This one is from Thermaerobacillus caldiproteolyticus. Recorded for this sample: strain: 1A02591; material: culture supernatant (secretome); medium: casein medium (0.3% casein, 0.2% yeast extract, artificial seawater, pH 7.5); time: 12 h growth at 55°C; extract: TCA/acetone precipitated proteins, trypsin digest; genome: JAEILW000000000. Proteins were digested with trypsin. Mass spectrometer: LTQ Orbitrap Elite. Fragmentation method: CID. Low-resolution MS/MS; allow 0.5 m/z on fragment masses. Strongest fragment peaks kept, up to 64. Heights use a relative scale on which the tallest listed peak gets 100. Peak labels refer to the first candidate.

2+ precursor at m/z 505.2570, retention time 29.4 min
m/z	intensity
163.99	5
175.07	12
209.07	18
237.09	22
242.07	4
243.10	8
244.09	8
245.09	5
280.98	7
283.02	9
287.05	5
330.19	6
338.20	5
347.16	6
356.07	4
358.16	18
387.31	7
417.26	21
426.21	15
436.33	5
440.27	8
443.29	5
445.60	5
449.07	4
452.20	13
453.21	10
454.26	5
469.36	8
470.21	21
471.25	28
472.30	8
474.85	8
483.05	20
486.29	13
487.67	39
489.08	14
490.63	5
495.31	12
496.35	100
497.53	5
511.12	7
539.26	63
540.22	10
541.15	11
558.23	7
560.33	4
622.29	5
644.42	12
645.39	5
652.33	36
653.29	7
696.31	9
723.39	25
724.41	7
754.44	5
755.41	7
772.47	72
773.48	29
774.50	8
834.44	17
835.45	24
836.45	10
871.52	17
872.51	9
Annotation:
m/z 175.07: y1
m/z 338.20: y2
m/z 452.20: y3
m/z 539.26: y4
m/z 652.33: y5
m/z 723.39: y6
m/z 426.21: y7++
m/z 287.05: b3
m/z 358.16: b4
m/z 471.25: b5
m/z 558.23: b6
m/z 835.45: b8
m/z 834.44: y7-NH3
m/z 330.19: a4
m/z 443.29: a5
m/z 496.35: parent-H2O++
m/z 472.30: b5 isotope
m/z 653.29: y5 isotope
m/z 724.41: y6 isotope
m/z 836.45: b8 isotope
ID: ASQALSNYR
Certainty: 0.99
Formula: C42H68N14O15 | Share of listed intensity explained: 44% | Backbone bonds with an ion: 7 of 8 | Protein: Aminopeptidase (HNR31_001884, A0A7W0C037) | Residues: 124-132 | Protein's organism: Thermaerobacillus caldiproteolyticus | Neutral mass: 1008.499 Da | Residues the ladder does not order: A1-S2